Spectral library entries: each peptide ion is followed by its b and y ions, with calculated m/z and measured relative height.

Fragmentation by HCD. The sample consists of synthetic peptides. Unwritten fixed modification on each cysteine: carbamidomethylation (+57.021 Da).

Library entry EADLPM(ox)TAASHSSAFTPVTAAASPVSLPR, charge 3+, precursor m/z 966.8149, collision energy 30
> 175.119 = 0.06 "y1"
> 201.087 = 0.06 "b2"
> 272.172 = 0.29 "y2"
> 316.114 = 0.71 "b3"
> 334.708 = 0.06 "y6(2+)"
> 385.256 = 0.05 "y3"
> 429.198 = 0.12 "b4"
> 472.288 = 0.10 "y4"
> 571.356 = 0.03 "y5"
> 633.364 = 0.22 "y13(2+)"
> 668.409 = 0.86 "y6"
> 683.888 = 0.02 "y14(2+)"
> 693.304 = 0.06 "b14(2+)"
> 755.441 = 0.85 "y7"
> 766.838 = 0.05 "b15(2+)"
> 817.362 = 0.08 "b16(2+)"
> 826.478 = 0.96 "y8"
> 865.888 = 0.03 "b17(2+)"
> 897.515 = 0.88 "y9"
> 968.552 = 0.61 "y10"
> 1001.465 = 0.04 "b20(2+)"
> 1069.600 = 0.88 "y11"
> 1113.579 = 0.03 "y23(2+)"
> 1168.668 = 0.13 "y12"
> 1235.623 = 0.22 "y25(2+)"
> 1265.721 = 1.00 "y13"
> 1366.769 = 0.09 "y14"
> 1385.600 = 0.06 "b14"
> 1513.837 = 0.05 "y15"
> 1532.669 = 0.07 "b15"
> 1633.716 = 0.12 "b16"

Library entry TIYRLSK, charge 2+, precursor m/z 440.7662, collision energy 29
> 147.113 = 0.10 "y1"
> 215.139 = 0.17 "b2"
> 234.145 = 0.05 "y2"
> 333.700 = 0.04 "y5(2+)"
> 347.229 = 0.01 "y3"
> 390.242 = 0.11 "y6(2+)"
> 503.330 = 0.04 "y4"
> 534.303 = 0.03 "b4"
> 647.388 = 0.04 "b5"
> 666.393 = 1.00 "y5"
> 734.420 = 0.09 "b6"
> 779.477 = 0.05 "y6"

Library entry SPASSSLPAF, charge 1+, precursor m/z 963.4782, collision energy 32
> 185.092 = 0.21 "b2"
> 256.129 = 0.74 "b3"
> 334.176 = 1.00 "y3"
> 343.161 = 0.68 "b4"
> 430.193 = 0.30 "b5"
> 447.260 = 0.25 "y4"
> 517.225 = 0.41 "b6"
> 630.309 = 0.55 "b7"

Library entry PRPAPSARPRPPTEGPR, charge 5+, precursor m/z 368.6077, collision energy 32
> 127.584 = 0.03 "b2(2+)"
> 175.119 = 0.24 "y1"
> 211.629 = 0.07 "b4(2+)"
> 254.161 = 0.32 "b2"
> 329.193 = 0.10 "y3"
> 422.251 = 0.10 "b4"
> 440.909 = 0.21 "y12(3+)"
> 458.236 = 0.06 "y4"
> 473.260 = 1.00 "y13(3+)"
> 496.939 = 0.25 "y14(3+)"
> 503.775 = 0.17 "y9(2+)"
> 504.279 = 0.10 "b14(3+)"
> 529.290 = 0.27 "y15(3+)"
> 656.336 = 0.04 "y6"
> 753.389 = 0.06 "y7"

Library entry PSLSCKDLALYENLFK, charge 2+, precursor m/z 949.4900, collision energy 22
> 147.113 = 0.13 "y1"
> 294.181 = 0.65 "y2"
> 385.208 = 0.12 "b4"
> 521.308 = 0.42 "y4"
> 545.239 = 0.17 "b5"
> 650.351 = 0.73 "y5"
> 673.334 = 0.83 "b6"
> 746.361 = 0.48 "b13(2+)"
> 788.361 = 0.47 "b7"
> 800.906 = 0.61 "y13(2+)"
> 802.903 = 0.61 "b14(2+)"
> 813.414 = 0.83 "y6"
> 876.437 = 0.91 "b15(2+)"
> 900.964 = 0.14 "y15(2+)"
> 901.445 = 0.97 "b8"
> 926.498 = 1.00 "y7"
> 972.482 = 0.94 "b9"
> 997.535 = 0.56 "y8"
> 1085.566 = 0.76 "b10"
> 1110.619 = 0.64 "y9"
> 1248.629 = 0.20 "b11"
> 1377.672 = 0.19 "b12"
> 1604.799 = 0.13 "b14"

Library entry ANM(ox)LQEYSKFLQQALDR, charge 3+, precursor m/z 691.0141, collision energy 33
> 175.119 = 0.52 "y1"
> 186.087 = 0.47 "b2"
> 290.146 = 0.17 "y2"
> 333.123 = 0.84 "b3"
> 365.696 = 0.03 "y6(2+)"
> 403.230 = 0.25 "y3"
> 422.238 = 0.01 "y7(2+)"
> 446.207 = 0.14 "b4"
> 474.267 = 0.51 "y4"
> 559.819 = 0.21 "y9(2+)"
> 574.265 = 0.08 "b5"
> 602.326 = 0.74 "y5"
> 603.336 = 0.50 "y10(2+)"
> 684.867 = 0.44 "y11(2+)"
> 703.308 = 0.04 "b6"
> 730.384 = 1.00 "y6"
> 749.388 = 0.58 "y12(2+)"
> 813.418 = 0.60 "y13(2+)"
> 843.468 = 0.79 "y7"
> 866.371 = 0.03 "b7"
> 869.960 = 0.76 "y14(2+)"
> 943.477 = 0.21 "y15(2+)"
> 948.962 = 0.01 "b16(2+)"
> 990.537 = 0.88 "y8"
> 1000.499 = 0.02 "y16(2+)"
> 1118.632 = 0.15 "y9"
> 1205.664 = 0.21 "y10"
> 1228.567 = 0.04 "b10"
> 1341.651 = 0.01 "b11"
> 1368.727 = 0.12 "y11"
> 1497.770 = 0.08 "y12"

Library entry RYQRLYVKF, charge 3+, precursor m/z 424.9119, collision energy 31
> 166.086 = 0.73 "y1"
> 197.128 = 0.08 "y3(2+)"
> 302.669 = 0.20 "b4(2+)"
> 359.211 = 0.10 "b5(2+)"
> 440.743 = 0.56 "b6(2+)"
> 448.230 = 0.05 "b3"
> 477.282 = 0.09 "y7(2+)"
> 490.277 = 0.43 "b7(2+)"
> 554.325 = 1.00 "b8(2+)"
> 880.479 = 0.06 "b6"